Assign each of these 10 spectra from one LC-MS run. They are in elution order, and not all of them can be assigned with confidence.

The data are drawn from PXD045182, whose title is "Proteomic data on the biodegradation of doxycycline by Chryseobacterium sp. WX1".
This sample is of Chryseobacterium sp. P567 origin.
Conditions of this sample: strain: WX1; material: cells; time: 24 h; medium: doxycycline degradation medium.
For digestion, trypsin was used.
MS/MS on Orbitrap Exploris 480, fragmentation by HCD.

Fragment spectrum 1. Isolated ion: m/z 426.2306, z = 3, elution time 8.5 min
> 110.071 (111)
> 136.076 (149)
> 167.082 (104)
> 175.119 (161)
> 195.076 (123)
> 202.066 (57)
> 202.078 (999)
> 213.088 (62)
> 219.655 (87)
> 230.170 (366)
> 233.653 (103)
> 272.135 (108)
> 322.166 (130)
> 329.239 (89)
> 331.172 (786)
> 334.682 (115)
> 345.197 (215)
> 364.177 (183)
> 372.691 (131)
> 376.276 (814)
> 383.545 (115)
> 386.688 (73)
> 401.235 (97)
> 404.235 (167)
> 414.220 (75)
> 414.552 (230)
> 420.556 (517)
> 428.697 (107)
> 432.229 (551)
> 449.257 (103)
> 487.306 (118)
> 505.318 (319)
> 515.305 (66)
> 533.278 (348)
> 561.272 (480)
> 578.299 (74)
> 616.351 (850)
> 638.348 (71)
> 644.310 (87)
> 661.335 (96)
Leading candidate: not identified

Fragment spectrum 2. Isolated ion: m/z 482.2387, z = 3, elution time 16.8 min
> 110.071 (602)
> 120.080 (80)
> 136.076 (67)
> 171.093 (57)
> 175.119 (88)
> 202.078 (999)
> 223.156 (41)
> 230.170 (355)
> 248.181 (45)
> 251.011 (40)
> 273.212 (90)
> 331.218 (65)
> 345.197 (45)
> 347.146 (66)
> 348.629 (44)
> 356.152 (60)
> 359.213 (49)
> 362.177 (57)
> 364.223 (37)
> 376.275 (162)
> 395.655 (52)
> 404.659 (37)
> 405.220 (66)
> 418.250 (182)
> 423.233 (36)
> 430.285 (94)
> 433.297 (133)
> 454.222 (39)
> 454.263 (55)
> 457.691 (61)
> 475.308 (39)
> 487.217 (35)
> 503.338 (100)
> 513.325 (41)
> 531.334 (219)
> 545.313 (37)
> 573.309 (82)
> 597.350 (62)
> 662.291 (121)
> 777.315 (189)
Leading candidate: [TMT6plex]-TSLHDND[Dehydrated]EFR
Conf.: tentative, 50%
Not ruled out: [TMT6plex]-TSLHDNDE[Dehydrated]FR [tentative, 40%]
Explained peaks under the best match: 110.07 [immonium H], 120.08 [immonium F], 175.12 [y1], 230.17 [tag ion], 331.22 [b1], 418.25 [b2], 457.69 [y7(2+)], 503.34 [a3], 513.33 [b3-H2O], 531.33 [b3], 662.29 [y5], 777.32 [y6]

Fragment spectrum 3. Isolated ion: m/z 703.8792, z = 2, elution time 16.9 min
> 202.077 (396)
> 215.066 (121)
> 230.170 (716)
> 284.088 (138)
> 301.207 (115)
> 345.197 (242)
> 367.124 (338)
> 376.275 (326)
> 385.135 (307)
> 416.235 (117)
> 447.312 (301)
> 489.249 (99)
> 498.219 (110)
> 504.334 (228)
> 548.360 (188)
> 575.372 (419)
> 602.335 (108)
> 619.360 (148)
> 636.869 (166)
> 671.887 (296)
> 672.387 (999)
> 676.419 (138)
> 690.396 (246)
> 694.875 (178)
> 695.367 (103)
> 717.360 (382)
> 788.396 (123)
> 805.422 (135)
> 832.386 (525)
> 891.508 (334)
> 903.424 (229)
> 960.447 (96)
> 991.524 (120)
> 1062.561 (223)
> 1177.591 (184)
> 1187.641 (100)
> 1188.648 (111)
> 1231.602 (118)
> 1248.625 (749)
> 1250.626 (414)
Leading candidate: K[TMT6plex]EDDDAQK[TMT6plex]
Conf.: leaning, 75%
Explained peaks: 230.17 [tag ion], 376.28 [y1], 504.33 [y2], 575.37 [y3], 602.34 [b3], 672.39 [y4-H2O], 690.40 [y4], 694.88 [parent-H2O(2+)], 695.37 [parent-NH3(2+)], 717.36 [b4], 788.40 [y5-NH3], 805.42 [y5], 832.39 [b5], 903.42 [b6]

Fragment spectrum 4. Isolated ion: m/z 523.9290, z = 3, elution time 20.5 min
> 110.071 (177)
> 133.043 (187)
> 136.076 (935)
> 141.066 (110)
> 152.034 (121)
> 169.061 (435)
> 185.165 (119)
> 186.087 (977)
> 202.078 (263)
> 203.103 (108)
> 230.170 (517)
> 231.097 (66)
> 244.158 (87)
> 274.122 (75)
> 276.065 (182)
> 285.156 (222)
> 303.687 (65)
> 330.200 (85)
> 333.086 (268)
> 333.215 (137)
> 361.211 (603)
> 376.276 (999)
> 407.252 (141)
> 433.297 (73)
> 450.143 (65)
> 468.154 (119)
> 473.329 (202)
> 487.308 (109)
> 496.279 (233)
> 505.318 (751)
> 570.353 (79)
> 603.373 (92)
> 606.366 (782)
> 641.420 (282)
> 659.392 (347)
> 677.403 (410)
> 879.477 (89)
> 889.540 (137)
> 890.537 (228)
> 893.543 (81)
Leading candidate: GQVLC[Carbamidomethyl]DGYATEK[TMT6plex]
Conf.: confident, 99%
Molecular formula: C64[13C]4H109N16[15N]O23S
Calculated mass: 1568.7707 Da
Explained intensity: 70%
Stretches of unproven order: G1-Q2, L4-Y8
Explained peaks: 133.04 [immonium C(cam)], 136.08 [immonium Y], 169.06 [b2-NH3], 186.09 [b2], 203.10 [int TE-CO], 230.17 [tag ion], 231.10 [int TE], 244.16 [y2-H2O(2+)], 274.12 [int LC[Carbamidomethyl]], 276.07 [int C[Carbamidomethyl]D], 285.16 [b3], 303.69 [y3(2+)], 330.20 [y4-H2O(2+)], 333.09 [int C[Carbamidomethyl]DG], 376.28 [y1], 487.31 [y2-H2O], 505.32 [y2], 606.37 [y3], 659.39 [y4-H2O], 677.40 [y4], 879.48 [y6-H2O]

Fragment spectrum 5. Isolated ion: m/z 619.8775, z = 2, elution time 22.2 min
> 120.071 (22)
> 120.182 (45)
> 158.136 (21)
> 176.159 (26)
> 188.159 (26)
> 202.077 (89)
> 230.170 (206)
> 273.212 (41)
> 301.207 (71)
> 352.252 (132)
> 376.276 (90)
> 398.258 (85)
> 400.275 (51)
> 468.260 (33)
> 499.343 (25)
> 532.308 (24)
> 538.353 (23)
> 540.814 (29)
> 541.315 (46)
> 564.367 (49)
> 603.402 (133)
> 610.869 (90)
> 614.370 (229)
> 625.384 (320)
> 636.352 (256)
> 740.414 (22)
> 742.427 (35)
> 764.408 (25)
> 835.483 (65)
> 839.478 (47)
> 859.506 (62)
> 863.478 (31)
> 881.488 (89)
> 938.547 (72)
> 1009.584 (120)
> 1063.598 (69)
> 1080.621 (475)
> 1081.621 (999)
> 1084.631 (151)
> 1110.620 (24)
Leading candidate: [TMT6plex]-AVVDQVK[TMT6plex] and a sodium ion in place of a proton (+21.982 Da), position not fixed by the fragments
Conf.: fairly confident, 90%
Explained peaks: 230.17 [tag ion], 273.21 [a1], 301.21 [b1], 376.28 [y1], 400.28 [b2], 499.34 [b3], 603.40 [y3], 610.87 [parent-H2O(2+)], 636.35 [b4], 740.41 [y4], 764.41 [b5], 835.48 [a6], 839.48 [y5], 863.48 [b6], 938.55 [y6]

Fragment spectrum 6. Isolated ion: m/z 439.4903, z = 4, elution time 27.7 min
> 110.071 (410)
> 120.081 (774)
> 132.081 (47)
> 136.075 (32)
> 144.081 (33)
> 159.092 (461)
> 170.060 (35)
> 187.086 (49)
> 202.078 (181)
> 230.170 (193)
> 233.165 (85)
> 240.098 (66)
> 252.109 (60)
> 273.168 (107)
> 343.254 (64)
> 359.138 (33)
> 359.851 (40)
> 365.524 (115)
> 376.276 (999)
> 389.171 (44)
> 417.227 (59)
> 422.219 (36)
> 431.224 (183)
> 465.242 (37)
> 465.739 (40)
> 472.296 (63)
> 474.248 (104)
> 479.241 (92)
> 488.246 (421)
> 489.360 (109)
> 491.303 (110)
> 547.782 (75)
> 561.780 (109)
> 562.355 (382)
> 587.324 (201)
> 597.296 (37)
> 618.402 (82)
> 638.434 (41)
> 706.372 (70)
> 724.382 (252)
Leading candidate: [TMT6plex]-IEN[Deamidated]HHNFAWK[TMT6plex]
Conf.: confident, 99%
Molecular formula: C76[13C]8H121N19[15N]2O20
Calculated mass: 1753.9306 Da
Explained intensity: 78%
Stretches of unproven order: none
Explained peaks: 110.07 [immonium H], 120.08 [immonium F], 159.09 [immonium W], 230.17 [tag ion], 252.11 [int HN], 273.17 [y2-NH3(2+)], 343.25 [b1], 376.28 [y1], 389.17 [int HHN], 422.22 [b5-H2O(2+)], 431.22 [b5(2+)], 472.30 [b2], 479.24 [b6-H2O(2+)], 488.25 [b6(2+)], 561.78 [b7(2+)], 562.36 [y2], 587.32 [b3], 597.30 [b8(2+)], 706.37 [b4-H2O], 724.38 [b4]

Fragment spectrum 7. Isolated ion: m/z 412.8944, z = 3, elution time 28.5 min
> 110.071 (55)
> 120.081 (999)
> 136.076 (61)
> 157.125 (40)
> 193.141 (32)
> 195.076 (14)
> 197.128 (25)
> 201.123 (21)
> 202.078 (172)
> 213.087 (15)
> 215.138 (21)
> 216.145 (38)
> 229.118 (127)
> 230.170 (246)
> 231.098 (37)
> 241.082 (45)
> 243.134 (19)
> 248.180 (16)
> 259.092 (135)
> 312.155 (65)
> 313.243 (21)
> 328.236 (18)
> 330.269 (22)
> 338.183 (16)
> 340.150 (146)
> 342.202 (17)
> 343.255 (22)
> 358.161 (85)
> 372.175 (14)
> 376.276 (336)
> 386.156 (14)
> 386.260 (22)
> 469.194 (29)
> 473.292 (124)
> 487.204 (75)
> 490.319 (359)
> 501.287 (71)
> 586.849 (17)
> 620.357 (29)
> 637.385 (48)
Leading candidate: EEVEIFNK[TMT6plex]
Conf.: confident, 99%
Molecular formula: C53[13C]4H90N11[15N]O18
Calculated mass: 1235.6601 Da
Explained intensity: 79%
Stretches of unproven order: none
Explained peaks: 120.08 [immonium F], 201.12 [int EV-CO], 215.14 [int EI-CO], 229.12 [int EV], 230.17 [tag ion], 231.10 [a2], 241.08 [b2-H2O], 243.13 [int EI], 259.09 [b2], 340.15 [b3-H2O], 342.20 [int VEI], 358.16 [b3], 376.28 [y1], 469.19 [b4-H2O], 473.29 [y2-NH3], 487.20 [b4], 490.32 [y2], 620.36 [y3-NH3], 637.39 [y3]

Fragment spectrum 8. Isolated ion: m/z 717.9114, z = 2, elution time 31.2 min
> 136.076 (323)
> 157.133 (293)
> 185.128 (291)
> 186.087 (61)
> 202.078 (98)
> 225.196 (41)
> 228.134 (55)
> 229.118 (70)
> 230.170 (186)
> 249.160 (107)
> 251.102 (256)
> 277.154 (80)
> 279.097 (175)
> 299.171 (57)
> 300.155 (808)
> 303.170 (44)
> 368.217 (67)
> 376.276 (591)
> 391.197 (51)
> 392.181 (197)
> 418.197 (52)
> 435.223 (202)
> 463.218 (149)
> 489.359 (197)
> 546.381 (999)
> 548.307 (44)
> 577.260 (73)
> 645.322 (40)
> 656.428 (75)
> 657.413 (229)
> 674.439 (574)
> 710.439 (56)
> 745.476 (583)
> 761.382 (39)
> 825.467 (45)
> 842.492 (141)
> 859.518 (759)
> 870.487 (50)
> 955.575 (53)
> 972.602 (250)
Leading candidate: ALDYLNAQGLK[TMT6plex]
Conf.: confident, 99%
Molecular formula: C62[13C]4H108N15[15N]O19
Calculated mass: 1433.8081 Da
Explained intensity: 93%
From protein: Rhodanese-like domain-containing protein (EU348_16500, A0A411DQU1)
Location: 67-77
Stretches of unproven order: A1-L2
Explained peaks: 136.08 [immonium Y], 157.13 [a2], 185.13 [b2], 186.09 [int NA], 228.13 [int LN], 229.12 [int LD], 230.17 [tag ion], 249.16 [int YL-CO], 251.10 [int DY-CO], 277.15 [int YL], 279.10 [int DY], 299.17 [int LNA], 300.16 [b3], 376.28 [y1], 391.20 [int YLN], 392.18 [int LDY], 435.22 [a4], 463.22 [b4], 489.36 [y2], 546.38 [y3], 656.43 [y4-H2O], 657.41 [y4-NH3], 674.44 [y4], 745.48 [y5], 761.38 [b7], 842.49 [y6-NH3], 859.52 [y6], 955.58 [y7-NH3], 972.60 [y7]

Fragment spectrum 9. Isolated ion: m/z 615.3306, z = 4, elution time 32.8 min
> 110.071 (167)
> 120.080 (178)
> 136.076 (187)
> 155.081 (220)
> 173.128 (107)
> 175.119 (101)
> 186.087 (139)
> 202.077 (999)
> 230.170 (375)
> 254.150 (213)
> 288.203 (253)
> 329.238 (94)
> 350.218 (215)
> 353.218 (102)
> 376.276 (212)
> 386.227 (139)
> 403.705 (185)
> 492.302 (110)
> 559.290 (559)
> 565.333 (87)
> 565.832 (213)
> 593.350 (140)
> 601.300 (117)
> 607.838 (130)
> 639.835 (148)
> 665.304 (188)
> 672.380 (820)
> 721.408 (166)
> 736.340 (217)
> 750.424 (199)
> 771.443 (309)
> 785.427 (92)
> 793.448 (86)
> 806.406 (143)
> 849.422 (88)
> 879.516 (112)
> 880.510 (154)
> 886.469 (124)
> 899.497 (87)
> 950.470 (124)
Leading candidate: [TMT6plex]-EAEIVAGAGQPGVVTIATNM[Oxidation]AGR at M+1
Conf.: fairly confident, 90%
Molecular formula: C101[13C]4H178N29[15N]O35S
Calculated mass: 2456.2896 Da
Explained intensity: 44%
Stretches of unproven order: E1-E3, A6-G7, A8-V14, T18-G22
Explained peaks: 175.12 [y1], 186.09 [int GAG], 230.17 [tag ion], 254.15 [int PGV], 353.22 [int PGVV], 559.29 [b3], 601.30 [y6-CH4SO], 665.30 [y6], 672.38 [b4], 736.34 [y7], 771.44 [b5], 785.43 [y8-CH4SO], 849.42 [y8], 886.47 [y9-CH4SO], 899.50 [b7], 950.47 [y9]

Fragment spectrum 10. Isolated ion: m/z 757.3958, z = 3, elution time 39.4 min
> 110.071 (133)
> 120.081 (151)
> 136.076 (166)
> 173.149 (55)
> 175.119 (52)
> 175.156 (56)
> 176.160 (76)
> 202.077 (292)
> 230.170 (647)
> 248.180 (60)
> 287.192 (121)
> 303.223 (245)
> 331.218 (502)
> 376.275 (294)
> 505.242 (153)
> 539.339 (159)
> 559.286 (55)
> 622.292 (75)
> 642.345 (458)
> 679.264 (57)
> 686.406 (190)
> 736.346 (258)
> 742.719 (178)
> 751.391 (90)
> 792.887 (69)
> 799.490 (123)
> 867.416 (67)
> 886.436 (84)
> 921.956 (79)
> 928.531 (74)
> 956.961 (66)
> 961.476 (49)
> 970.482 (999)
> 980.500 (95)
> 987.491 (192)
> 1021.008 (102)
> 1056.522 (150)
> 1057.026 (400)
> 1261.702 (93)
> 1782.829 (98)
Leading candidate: [TMT6plex]-TPAGGGTTDYAVEIFYK[TMT6plex] + a sodium ion in place of a proton (+21.982 Da) (site open)
Conf.: fairly confident, 90%
Explained peaks: 120.08 [immonium F], 136.08 [immonium Y], 230.17 [tag ion], 303.22 [a1], 331.22 [b1], 376.28 [y1], 539.34 [y2], 686.41 [y3], 751.39 [parent-H2O(3+)], 799.49 [y4], 886.44 [y14(2+)], 921.96 [y15(2+)], 928.53 [y5], 961.48 [y16-H2O(2+)], 970.48 [y16(2+)], 1261.70 [y8]